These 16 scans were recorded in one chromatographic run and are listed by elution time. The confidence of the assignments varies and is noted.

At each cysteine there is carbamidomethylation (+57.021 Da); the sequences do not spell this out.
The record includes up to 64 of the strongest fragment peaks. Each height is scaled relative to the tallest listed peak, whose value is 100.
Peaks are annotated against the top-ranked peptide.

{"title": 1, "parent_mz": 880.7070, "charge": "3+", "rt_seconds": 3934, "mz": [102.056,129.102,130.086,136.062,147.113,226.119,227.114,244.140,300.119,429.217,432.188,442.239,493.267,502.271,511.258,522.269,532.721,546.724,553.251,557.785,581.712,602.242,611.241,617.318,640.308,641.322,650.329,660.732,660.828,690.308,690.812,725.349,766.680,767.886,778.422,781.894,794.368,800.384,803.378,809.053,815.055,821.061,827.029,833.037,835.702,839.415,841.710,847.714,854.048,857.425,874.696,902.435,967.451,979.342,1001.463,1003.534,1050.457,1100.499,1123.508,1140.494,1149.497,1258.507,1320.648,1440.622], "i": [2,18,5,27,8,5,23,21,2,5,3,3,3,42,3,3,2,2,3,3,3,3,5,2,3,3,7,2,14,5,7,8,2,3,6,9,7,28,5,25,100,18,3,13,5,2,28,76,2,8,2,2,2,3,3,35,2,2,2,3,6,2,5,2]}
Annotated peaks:
y1 +K	147.113
y4 +CSK	522.269
y5 +Q	650.329
y6 +K	778.422
y8 +PQ	1003.534
y8(2+)	502.271
y10(2+) +TE	617.318
y11 +S	1320.648
y11(2+)	660.828
y12(2+) +E	725.349
y13(2+) +I	781.894
y14(2+) +D	839.415
b2 +SR	244.140
b4 +PT	442.239
y1-H2O	129.102
y1-NH3	130.086
y8-H2O(2+)	493.267
y9-H2O(2+)	557.785
y16-H3PO4(2+)	902.435
y18-H3PO4(2+)	1050.457
y20-H3PO4(2+)	1149.497
b2-NH3	227.114
b5-H3PO4	511.258
b6-H3PO4	640.308
b9-H3PO4	979.342
b10-H3PO4(2+)	546.724
b11-H3PO4(2+)	611.241
parent-H3PO4(3+)	847.714
parent-NH3(3+)	874.696
int(PQ)	226.119
imm. E	102.056
Shortlist:
#1 SRPTS[Phospho]EGS[Phospho]DIESTEPQKQCSKK as its M+1 isotope (0.98)
Formula: C99H169N31O47P2S
Bond coverage: 12 of 21

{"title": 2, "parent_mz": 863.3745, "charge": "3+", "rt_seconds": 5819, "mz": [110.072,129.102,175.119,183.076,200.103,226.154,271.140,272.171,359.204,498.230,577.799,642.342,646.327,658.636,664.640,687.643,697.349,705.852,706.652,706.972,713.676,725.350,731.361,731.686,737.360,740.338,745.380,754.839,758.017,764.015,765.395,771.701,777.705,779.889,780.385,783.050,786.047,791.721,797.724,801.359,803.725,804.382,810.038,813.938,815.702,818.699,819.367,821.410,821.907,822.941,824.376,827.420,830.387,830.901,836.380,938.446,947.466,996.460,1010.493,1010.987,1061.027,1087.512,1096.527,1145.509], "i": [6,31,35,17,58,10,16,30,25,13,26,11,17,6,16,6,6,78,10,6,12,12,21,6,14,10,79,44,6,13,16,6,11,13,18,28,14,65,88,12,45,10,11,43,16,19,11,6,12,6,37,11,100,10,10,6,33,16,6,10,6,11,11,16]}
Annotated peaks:
y1 +R	175.119
y7	827.420
y11(2+)	577.799
y12(2+) +H	646.327
y14(2+) +PT	745.380
y18(2+)	996.460
b2 +AQ	200.103
b3 +A	271.140
y15-H3PO4(2+)	779.889
y18-H3PO4(2+)	947.466
b2-NH3	183.076
b6-H3PO4	498.230
parent-H3PO4(3+)	830.387
imm. H	110.072
y15-H3PO4(2+)+i	780.385
Shortlist:
#1 AQATGS[Phospho]PHTS[Phospho]PTHGGGRPMPMPVR as its M+1 isotope (0.75)
#2 AQAT[Phospho]GSPHTS[Phospho]PTHGGGRPMPMPVR as its M+1 isotope (0.15)

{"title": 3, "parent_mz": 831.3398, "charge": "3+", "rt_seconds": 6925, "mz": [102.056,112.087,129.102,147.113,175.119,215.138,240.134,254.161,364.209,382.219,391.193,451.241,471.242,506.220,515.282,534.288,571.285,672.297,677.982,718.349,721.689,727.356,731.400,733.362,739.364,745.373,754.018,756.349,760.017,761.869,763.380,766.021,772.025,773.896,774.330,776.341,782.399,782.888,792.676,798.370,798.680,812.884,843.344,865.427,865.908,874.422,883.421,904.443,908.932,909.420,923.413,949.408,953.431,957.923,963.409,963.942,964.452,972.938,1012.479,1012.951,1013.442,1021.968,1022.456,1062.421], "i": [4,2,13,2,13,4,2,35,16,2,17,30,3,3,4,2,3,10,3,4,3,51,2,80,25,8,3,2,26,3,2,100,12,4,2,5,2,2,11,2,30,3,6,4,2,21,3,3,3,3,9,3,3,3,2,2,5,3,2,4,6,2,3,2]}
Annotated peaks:
y1 +R	175.119
y3 +SE	391.193
y4 +D	506.220
y13(2+)	776.341
b2 +RP	254.161
b3 +Q	382.219
b7	774.330
y6-H3PO4	672.297
y8-H3PO4(2+)	471.242
y10-H3PO4(2+)	571.285
y13-H3PO4(2+)	727.356
y17-H3PO4(2+)	923.413
b3-H2O	364.209
b4-H3PO4	451.241
b8-H3PO4	843.344
b15-H3PO4(2+)	812.884
parent-H3PO4(3+)	798.680
imm. E	102.056
imm. R-NH3	112.087
Shortlist:
#1 RPQS[Phospho]PGAS[Phospho]PSQAERLPS[Phospho]DSER (0.98)
Formula: C91H153N32O44P3
Bond coverage: 7 of 20

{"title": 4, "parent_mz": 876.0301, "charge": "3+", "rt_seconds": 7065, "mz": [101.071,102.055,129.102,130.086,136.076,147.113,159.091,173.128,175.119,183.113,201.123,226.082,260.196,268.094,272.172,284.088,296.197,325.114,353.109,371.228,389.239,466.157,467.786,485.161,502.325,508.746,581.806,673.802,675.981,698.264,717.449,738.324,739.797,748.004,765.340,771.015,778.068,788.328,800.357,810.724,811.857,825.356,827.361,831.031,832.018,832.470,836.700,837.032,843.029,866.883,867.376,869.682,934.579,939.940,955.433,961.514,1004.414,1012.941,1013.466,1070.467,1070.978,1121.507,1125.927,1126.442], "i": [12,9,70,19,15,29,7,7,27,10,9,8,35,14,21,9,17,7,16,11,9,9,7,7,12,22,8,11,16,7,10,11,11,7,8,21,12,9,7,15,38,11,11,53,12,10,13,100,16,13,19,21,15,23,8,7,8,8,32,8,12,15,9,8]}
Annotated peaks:
y1 +R	175.119
y7(2+)	508.746
y10(2+) +TND	673.802
y11(2+) +E	738.324
y12(2+) +F	811.857
y14(2+) +KQ	939.940
y15(2+) +F	1013.466
y16(2+) +D	1070.978
y17(2+) +T	1121.507
y17(3+)	748.004
y13-H2O(2+)	866.883
y13-NH3(2+)	867.376
a1	102.055
parent-H3PO4(3+)	843.029
imm. Q	101.071
imm. Y	136.076
Shortlist:
#1 ESS[Phospho]TDFKQFETNDQCRPYHR as its M+1 isotope (0.45)
#2 ES[Phospho]STDFKQFETNDQCRPYHR as its M+1 isotope (0.45)
#3 anything else (0.10)

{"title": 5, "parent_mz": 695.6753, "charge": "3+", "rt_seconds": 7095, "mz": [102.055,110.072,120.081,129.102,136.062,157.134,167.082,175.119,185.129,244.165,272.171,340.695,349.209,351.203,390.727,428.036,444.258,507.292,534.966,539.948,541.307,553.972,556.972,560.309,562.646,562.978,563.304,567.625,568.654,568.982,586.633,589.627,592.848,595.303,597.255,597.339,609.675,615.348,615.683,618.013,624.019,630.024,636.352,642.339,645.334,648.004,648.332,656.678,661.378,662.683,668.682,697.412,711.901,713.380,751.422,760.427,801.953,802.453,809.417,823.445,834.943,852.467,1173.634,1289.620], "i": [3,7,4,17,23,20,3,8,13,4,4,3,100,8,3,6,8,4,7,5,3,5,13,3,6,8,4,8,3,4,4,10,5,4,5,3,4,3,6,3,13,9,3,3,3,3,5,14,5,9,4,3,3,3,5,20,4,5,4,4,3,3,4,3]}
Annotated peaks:
y1 +R	175.119
y4 +PAT	444.258
y6 +PR	697.412
y6(2+)	349.209
y9(2+) +KLT[Phospho]	560.309
y13(2+)	809.417
b2 +AL	185.129
y6-NH3(2+)	340.695
y7-H3PO4(2+)	390.727
y10-H3PO4(2+)	592.848
y11-H3PO4(2+)	661.378
y12-H3PO4(2+)	711.901
y13-H3PO4(2+)	760.427
b11-H3PO4	1289.620
a2	157.134
parent-H3PO4(3+)	662.683
imm. H	110.072
Shortlist:
#1 ALTT[Phospho]PTHYKLT[Phospho]PRPATR as its M+1 isotope (0.80)
#2 ALT[Phospho]TPTHYKLT[Phospho]PRPATR as its M+1 isotope (0.20)

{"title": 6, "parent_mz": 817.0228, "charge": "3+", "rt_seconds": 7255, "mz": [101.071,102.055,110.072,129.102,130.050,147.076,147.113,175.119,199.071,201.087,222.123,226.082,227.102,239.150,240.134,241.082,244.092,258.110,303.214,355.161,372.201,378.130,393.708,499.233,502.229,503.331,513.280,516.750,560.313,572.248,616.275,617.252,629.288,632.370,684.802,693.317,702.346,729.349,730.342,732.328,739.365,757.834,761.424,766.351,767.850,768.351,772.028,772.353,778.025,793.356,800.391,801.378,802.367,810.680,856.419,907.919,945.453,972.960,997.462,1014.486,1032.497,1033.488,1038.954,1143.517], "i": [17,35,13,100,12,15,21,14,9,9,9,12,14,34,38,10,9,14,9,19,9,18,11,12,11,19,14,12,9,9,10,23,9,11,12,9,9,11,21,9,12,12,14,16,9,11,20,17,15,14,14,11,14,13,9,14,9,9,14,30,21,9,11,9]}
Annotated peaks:
y1 +K	147.113
y2 +R	303.214
y4 +SL	503.331
y5 +E	632.370
y6 +E	761.424
y17(2+)	1038.954
y1-H2O	129.102
y6-H2O(2+)	372.201
y8-H3PO4	945.453
y9-H3PO4	1032.497
y9-H3PO4(2+)	516.750
y14-H3PO4(2+)	802.367
b2-H2O	239.150
b2-NH3	240.134
b3-NH3	355.161
b4-NH3	502.229
b5-H2O	616.275
b5-NH3	617.252
b6-H2O	729.349
b6-NH3	730.342
b7-H2O	800.391
b7-NH3	801.378
a1	101.071
parent-H2O(3+)	810.680
int(DFD)	378.130
imm. E	102.055
Shortlist:
#1 QKDFDIAEQNESS[Phospho]DEESLRK as its M+1 isotope (0.75)
#2 QKDFDIAEQNES[Phospho]SDEESLRK as its M+1 isotope (0.15)

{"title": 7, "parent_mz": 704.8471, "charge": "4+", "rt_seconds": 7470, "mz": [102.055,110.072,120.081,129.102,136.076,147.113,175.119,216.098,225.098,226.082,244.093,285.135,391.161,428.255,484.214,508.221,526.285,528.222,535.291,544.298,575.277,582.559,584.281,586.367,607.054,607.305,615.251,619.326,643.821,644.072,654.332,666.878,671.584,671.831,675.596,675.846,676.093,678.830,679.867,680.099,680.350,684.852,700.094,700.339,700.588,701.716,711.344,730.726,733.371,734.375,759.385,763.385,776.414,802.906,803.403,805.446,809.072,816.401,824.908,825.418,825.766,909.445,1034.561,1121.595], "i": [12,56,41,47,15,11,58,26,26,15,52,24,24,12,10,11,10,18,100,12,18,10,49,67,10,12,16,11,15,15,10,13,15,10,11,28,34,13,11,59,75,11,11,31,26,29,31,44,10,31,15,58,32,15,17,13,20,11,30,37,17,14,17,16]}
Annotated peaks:
y1 +R	175.119
y5	586.367
y9(2+)	584.281
y19(3+)	734.375
y20(3+) +S	763.385
y21(3+) +H	809.072
y21(4+)	607.054
y22(4+) +F	643.821
b2 +NE	244.093
b3 +F	391.161
b4 +H	528.222
b5 +S	615.251
b15(2+)	824.908
y9-H3PO4(2+)	535.291
y9-H2O(2+)	575.277
y12-H3PO4(2+)	684.852
y13-H3PO4(2+)	733.371
b2-H2O	226.082
b15-NH3(2+)	816.401
a2	216.098
parent-H3PO4(4+)	680.099
parent-H2O(4+)	700.094
parent-NH3(4+)	700.339
int(HS)	225.098
int(FH)	285.135
imm. E	102.055
imm. H	110.072
imm. F	120.081
y21(4+)+i	607.305
y22(4+)+i	644.072
parent-H3PO4(4+)+i	680.350
parent-NH3(4+)+i	700.588
Shortlist:
#1 NEFHSPIGLTRPSPDERES[Phospho]PSVKR as its M+1 isotope (0.90)
Formula: C117H188N37O42P
Bond coverage: 7 of 23

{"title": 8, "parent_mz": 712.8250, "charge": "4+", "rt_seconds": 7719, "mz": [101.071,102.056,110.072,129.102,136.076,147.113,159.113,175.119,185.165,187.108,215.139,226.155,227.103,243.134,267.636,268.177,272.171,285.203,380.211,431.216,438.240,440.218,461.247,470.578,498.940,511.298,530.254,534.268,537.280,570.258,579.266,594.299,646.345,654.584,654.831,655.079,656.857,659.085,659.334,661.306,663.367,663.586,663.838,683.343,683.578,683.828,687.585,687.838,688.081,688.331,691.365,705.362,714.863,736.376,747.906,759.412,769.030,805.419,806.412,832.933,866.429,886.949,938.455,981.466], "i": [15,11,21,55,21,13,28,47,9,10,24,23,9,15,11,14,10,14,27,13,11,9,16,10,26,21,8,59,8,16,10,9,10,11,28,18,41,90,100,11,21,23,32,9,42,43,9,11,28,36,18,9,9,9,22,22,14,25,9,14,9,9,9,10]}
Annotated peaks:
y1 +R	175.119
y4 +PFD	534.268
y4(2+)	267.636
y6 +PK	759.412
y6(2+)	380.211
y11(2+)	656.857
y11(3+)	438.240
b2 +KR	285.203
b4 +PE	511.298
y12-H3PO4(2+)	691.365
y13-H3PO4(2+)	747.906
y14-H3PO4(2+)	805.419
y15-H3PO4(2+)	886.949
b2-NH3	268.177
b8-H3PO4(2+)	440.218
b10-H3PO4(2+)	579.266
parent-H3PO4(4+)	688.081
imm. Q	101.071
imm. E	102.056
imm. Y	136.076
parent-H3PO4(4+)+i	688.331
Shortlist:
#1 KRPEPSS[Phospho]DYDLS[Phospho]PAKQEPKPFDR as its M+1 isotope (0.50)
#2 KRPEPS[Phospho]SDYDLS[Phospho]PAKQEPKPFDR as its M+1 isotope (0.40)

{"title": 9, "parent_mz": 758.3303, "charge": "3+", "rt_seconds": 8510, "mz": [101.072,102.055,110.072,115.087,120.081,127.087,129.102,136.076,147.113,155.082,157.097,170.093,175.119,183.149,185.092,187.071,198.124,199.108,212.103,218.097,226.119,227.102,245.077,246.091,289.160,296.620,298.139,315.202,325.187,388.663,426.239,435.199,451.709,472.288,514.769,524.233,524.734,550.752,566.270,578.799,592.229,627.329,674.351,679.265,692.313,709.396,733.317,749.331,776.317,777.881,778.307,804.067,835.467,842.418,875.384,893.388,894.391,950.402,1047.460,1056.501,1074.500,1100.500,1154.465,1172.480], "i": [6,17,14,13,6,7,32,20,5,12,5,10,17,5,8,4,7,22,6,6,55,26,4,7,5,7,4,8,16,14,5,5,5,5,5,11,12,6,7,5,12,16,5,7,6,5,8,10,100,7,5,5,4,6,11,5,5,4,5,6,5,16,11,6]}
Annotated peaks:
y1 +R	175.119
y4 +PCC	592.229
y4(2+)	296.620
y5 +S	679.265
y6 +P	776.317
y6(2+)	388.663
y7 +V	875.384
y9 +PQ	1100.500
y9(2+)	550.752
b11	1172.480
b4-H2O	435.199
b9-H2O(2+)	451.709
b11-H3PO4	1074.500
b11-H2O	1154.465
int(PQV)	325.187
imm. Q	101.072
imm. H	110.072
Shortlist:
#1 N[Deamidated]HLSPQQGGAT[Phospho]PQVPSPCCR as its M+1 isotope (0.80)
#2 NHLSPQQ[Deamidated]GGAT[Phospho]PQVPSPCCR as its M+1 isotope (0.05)
#3 anything else (0.15)

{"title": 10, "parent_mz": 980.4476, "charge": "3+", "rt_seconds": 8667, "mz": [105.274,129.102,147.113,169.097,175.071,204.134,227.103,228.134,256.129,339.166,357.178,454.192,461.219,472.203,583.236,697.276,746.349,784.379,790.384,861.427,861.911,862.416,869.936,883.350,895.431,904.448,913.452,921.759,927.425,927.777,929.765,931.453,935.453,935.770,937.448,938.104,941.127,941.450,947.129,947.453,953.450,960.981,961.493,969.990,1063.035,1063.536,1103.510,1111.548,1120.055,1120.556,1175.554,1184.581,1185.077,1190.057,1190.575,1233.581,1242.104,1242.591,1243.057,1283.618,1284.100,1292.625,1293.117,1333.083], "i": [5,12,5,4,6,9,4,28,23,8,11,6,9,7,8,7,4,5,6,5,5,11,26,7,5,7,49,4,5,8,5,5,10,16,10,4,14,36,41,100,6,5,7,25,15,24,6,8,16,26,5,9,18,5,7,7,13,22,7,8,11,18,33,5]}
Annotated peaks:
y1 +K	147.113
y2 +G	204.134
y4 +PC	461.219
y7 +PTS	746.349
y17(2+)	869.936
y18(2+) +S	913.452
y19(2+) +L	969.990
y20(2+) +W	1063.035
y21(2+) +N	1120.055
y22(2+) +E	1184.581
y25(3+) +VT[Phospho]D	921.759
b2 +SS	175.071
y1-H2O	129.102
y17-NH3(2+)	861.427
y18-H2O(2+)	904.448
y19-H2O(2+)	960.981
y21-NH3(2+)	1111.548
y23-NH3(2+)	1233.581
y24-H3PO4(2+)	1283.618
b3-H2O	256.129
b4-H3PO4	357.178
b5-H3PO4	472.203
y20(2+)+i	1063.536
y21(2+)+i	1120.556
y22(2+)+i	1185.077
Shortlist:
#1 SSVT[Phospho]DENWLSPRPASGPSSRPTSPCGK as its M+2 isotope (0.50)
#2 SS[Phospho]VTDENWLSPRPASGPSSRPTSPCGK as its M+2 isotope (0.25)
#3 S[Phospho]SVTDENWLSPRPASGPSSRPTSPCGK as its M+2 isotope (0.25)

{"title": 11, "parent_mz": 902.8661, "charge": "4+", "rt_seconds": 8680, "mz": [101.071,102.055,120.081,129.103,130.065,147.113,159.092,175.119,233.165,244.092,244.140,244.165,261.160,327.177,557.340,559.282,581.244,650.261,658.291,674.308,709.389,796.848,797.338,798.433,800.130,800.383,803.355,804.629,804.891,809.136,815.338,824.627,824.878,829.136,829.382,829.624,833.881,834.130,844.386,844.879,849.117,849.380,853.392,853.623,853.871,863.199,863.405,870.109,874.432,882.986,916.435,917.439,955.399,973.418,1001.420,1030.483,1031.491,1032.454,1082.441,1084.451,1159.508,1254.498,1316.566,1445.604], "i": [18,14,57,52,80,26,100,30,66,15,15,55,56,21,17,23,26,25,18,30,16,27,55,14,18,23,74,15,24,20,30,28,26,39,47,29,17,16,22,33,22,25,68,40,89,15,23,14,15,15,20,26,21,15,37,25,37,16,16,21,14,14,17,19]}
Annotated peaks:
y1 +K	147.113
b2 +RS	244.140
b5 +T[Phospho]GV	581.244
b7 +SF	815.338
b8 +W	1001.420
y1-H2O	129.103
y8-H3PO4	874.432
y19-H3PO4(2+)	1082.441
y22-H3PO4(2+)	1254.498
b3-H3PO4	327.177
b6-H2O	650.261
b7-H2O	797.338
b9-H2O	1084.451
imm. Q	101.071
imm. E	102.055
imm. F	120.081
imm. W	159.092
Shortlist:
#1 RST[Phospho]GVSFWTQDSDENEQEQQSDTEEGS[Phospho]NKK as its M+2 isotope (0.25)
#2 RST[Phospho]GVSFWTQDSDENEQEQQSDT[Phospho]EEGSNKK as its M+2 isotope (0.20)
#3 RS[Phospho]TGVSFWTQDSDENEQEQQSDTEEGS[Phospho]NKK as its M+2 isotope (0.10)
#4 RST[Phospho]GVSFWTQDSDENEQEQQS[Phospho]DTEEGSNKK as its M+2 isotope (0.10)
#5 anything else (0.35)

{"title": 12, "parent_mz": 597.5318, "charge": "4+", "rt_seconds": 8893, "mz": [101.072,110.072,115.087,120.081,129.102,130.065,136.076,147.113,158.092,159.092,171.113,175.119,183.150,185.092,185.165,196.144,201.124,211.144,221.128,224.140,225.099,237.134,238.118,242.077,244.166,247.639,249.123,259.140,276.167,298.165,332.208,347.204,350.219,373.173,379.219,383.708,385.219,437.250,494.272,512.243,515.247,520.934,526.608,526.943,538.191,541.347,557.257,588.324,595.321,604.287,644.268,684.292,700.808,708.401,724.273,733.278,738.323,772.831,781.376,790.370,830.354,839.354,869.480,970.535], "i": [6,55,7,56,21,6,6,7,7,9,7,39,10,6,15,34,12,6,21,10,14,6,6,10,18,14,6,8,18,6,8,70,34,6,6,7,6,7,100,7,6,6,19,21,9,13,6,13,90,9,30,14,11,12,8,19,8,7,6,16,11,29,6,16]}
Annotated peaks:
y1 +R	175.119
y2 +T	276.167
y3 +A	347.204
y5 +TF	595.321
y5(2+)	298.165
y6 +L	708.401
b3 +LVH	350.219
b4 +S	437.250
b5 +G	494.272
b5(2+)	247.639
b14(2+)	738.323
b16(2+) +SD	839.354
y1-NH3	158.092
y2-NH3	259.140
b3-H2O	332.208
b10-H3PO4(2+)	512.243
b12-H3PO4(2+)	604.287
b12-H2O(2+)	644.268
b13-H2O(2+)	700.808
b15-H2O(2+)	772.831
b16-H3PO4(2+)	790.370
b16-H2O(2+)	830.354
a2	185.165
int(LG)	171.113
int(PS)	185.092
int(SL)	201.124
int(TF-CO)	221.128
int(HS)	225.099
int(VH)	237.134
int(TF)	249.123
int(LGSD)	373.173
int(PSLGSD)	557.257
imm. H	110.072
imm. F	120.081
Shortlist:
#1 LVHSGSGCRS[Phospho]PSLGSDLTFATR as its M+2 isotope (0.60)
#2 LVHSGS[Phospho]GCRSPSLGSDLTFATR as its M+2 isotope (0.30)

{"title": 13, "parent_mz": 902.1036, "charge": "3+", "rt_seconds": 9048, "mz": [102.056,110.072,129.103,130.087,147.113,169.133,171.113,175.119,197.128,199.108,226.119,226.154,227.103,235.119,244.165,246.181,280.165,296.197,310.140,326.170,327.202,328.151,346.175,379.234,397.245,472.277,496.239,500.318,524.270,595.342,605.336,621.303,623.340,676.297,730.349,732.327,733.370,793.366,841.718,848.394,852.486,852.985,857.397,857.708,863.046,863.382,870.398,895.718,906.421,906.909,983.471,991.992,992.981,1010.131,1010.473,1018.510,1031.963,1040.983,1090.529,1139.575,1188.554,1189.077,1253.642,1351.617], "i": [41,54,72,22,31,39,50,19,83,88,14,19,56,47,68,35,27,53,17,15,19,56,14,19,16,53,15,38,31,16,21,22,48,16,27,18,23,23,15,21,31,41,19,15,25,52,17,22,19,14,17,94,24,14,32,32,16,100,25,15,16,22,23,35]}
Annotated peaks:
y1 +K	147.113
y2 +P	244.165
y5 +PVT[Phospho]	621.303
y12	1351.617
y14(2+) +PH	793.366
y16(2+) +PE	906.421
y19(2+) +PTA	1040.983
b2 +TP	199.108
b3 +E	328.151
b5 +PV	524.270
b6 +V	623.340
b21(2+)	1090.529
y1-H2O	129.103
y1-NH3	130.087
y2-H2O	226.154
y3-H3PO4	327.202
y6-NH3	732.327
y12-H3PO4	1253.642
y19-H3PO4(2+)	991.992
b3-H2O	310.140
a2	171.113
a6	595.342
int(PV-CO)	169.133
int(PV)	197.128
int(QP)	226.119
int(PE)	227.103
int(PH)	235.119
int(PVV)	296.197
int(EPV)	326.170
int(VVPT)	397.245
int(PTAPE)	496.239
imm. E	102.056
imm. H	110.072
Shortlist:
#1 TPEPVVPTAPEPHPTTSTDQPVT[Phospho]PK as its M+1 isotope (0.98)
Formula: C116H184N29O43P
Bond coverage: 11 of 24

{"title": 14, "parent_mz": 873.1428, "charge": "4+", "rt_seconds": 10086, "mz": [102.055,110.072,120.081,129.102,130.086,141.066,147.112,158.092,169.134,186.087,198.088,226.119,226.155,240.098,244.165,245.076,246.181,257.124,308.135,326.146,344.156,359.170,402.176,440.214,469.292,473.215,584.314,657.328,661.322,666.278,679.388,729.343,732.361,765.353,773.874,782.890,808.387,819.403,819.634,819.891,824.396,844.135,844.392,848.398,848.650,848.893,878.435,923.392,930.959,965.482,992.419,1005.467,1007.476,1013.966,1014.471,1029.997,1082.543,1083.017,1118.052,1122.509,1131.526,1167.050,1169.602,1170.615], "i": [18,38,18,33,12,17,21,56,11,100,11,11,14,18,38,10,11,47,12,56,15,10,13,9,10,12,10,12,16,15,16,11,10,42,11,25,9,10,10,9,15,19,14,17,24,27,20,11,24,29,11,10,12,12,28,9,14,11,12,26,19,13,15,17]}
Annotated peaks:
y1 +K	147.112
y4 +GHK	469.292
y5 +D	584.314
y13(2+)	732.361
y14(2+) +T	782.890
b3 +TSH	326.146
b6 +PQD	666.278
b7 +V	765.353
b8 +I	878.435
b9 +E	1007.476
b10 +D	1122.509
y1-H2O	129.102
y1-NH3	130.086
y17-H3PO4(2+)	930.959
b3-H2O	308.135
parent-H3PO4(4+)	848.398
int(PQDV)	440.214
imm. E	102.055
imm. H	110.072
parent-H3PO4(4+)+i	848.650
Shortlist:
#1 TSHPQDVIEDLS[Phospho]QNS[Phospho]ITGEHSQLLDDGHKK as its M+1 isotope (0.75)
#2 TSHPQDVIEDLS[Phospho]QNSIT[Phospho]GEHSQLLDDGHKK as its M+1 isotope (0.05)
#3 anything else (0.20)

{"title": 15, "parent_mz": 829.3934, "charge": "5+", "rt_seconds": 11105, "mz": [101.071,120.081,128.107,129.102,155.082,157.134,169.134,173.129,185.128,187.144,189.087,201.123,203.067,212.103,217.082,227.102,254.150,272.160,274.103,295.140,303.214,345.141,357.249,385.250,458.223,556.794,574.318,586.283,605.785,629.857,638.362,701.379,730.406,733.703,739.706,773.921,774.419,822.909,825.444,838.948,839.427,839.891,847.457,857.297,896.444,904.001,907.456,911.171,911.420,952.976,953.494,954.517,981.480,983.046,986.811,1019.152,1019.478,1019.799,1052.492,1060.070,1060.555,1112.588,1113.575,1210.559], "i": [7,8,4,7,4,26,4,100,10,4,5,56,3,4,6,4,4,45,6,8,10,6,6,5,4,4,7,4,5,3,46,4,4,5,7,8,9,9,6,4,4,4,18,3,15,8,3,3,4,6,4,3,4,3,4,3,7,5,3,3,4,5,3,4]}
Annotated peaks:
y2 +RK	303.214
y11(2+)	638.362
y14(2+) +STT[Phospho]	822.909
y15(2+) +F	896.444
y20(3+)	739.706
b2 +TV	201.123
b3 +A	272.160
y1-H2O	129.102
y13-H3PO4(2+)	730.406
y14-H3PO4(2+)	773.921
y15-H3PO4(2+)	847.457
y16-H3PO4(2+)	904.001
y17-H3PO4(2+)	954.517
y20-H3PO4(2+)	1060.070
b3-H2O	254.150
b9-H2O	839.427
b10-NH3	953.494
b20-H3PO4(2+)	1019.478
a2	173.129
int(PG)	155.082
int(AI-CO)	157.134
int(AI)	185.128
int(ST)	189.087
int(SD)	203.067
int(PGG)	212.103
int(SDA)	274.103
int(SDAA)	345.141
imm. Q	101.071
imm. F	120.081
y14-H3PO4(2+)+i	774.419
Shortlist:
#1 TVAISDAAQLPHDYCTT[Phospho]PGGTLFSTT[Phospho]PGGTRIIYDRK as its M+2 isotope (0.35)
#2 TVAISDAAQLPHDY[Phospho]CTTPGGTLFSTT[Phospho]PGGTRIIYDRK as its M+2 isotope (0.15)
#3 TVAISDAAQLPHDYCTT[Phospho]PGGTLFST[Phospho]TPGGTRIIYDRK as its M+2 isotope (0.10)
#4 TVAISDAAQLPHDYCT[Phospho]TPGGTLFSTT[Phospho]PGGTRIIYDRK as its M+2 isotope (0.10)
#5 anything else (0.30)

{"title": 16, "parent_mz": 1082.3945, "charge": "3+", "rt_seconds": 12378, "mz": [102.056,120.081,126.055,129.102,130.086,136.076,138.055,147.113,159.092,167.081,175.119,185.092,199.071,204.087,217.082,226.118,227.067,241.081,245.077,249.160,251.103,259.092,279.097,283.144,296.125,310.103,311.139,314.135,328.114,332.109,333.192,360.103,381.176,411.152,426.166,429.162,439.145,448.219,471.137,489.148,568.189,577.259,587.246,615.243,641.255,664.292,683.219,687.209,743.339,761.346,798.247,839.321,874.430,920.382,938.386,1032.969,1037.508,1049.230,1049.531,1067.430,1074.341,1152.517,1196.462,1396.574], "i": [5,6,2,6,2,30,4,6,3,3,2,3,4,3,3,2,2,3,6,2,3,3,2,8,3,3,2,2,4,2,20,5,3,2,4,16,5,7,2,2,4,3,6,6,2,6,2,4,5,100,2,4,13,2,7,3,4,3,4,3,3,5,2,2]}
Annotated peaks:
y1 +K	147.113
y2 +W	333.192
y3 +D	448.219
y4 +E	577.259
y5 +S	664.292
y6 +P	761.346
y6(2+)	381.176
y7 +I	874.430
y9 +DY	1152.517
b2 +YF	311.139
b3 +D	426.166
b5 +TN	641.255
y1-H2O	129.102
y1-NH3	130.086
y6-H2O	743.339
b7-H3PO4	839.321
b8-H3PO4	938.386
b9-H3PO4	1067.430
b10-H3PO4	1196.462
a2	283.144
int(PS-H2O)	167.081
int(PS)	185.092
int(DT-H2O)	199.071
int(DT)	217.082
int(ED-H2O)	227.067
int(EE-H2O)	241.081
int(ED)	245.077
int(DY-CO)	251.103
int(EE)	259.092
int(DY)	279.097
int(PSE-H2O)	296.125
int(PSE)	314.135
int(SED)	332.109
int(DED)	360.103
int(PSED)	429.162
int(EDED)	489.148
int(PSEDW)	615.243
imm. E	102.056
imm. F	120.081
imm. Y	136.076
imm. W	159.092
Shortlist:
#1 YFDTNS[Phospho]EVEEES[Phospho]EEDEDYIPSEDWK as its M+1 isotope (0.95)
#2 YFDT[Phospho]NSEVEEES[Phospho]EEDEDYIPSEDWK as its M+1 isotope (0.05)
Formula: C133H184N28O63P2
Bond coverage: 11 of 24

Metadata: The material is from Homo sapiens. Proteins were proteolysed with trypsin. Instrument = Q Exactive Plus; fragmentation = HCD.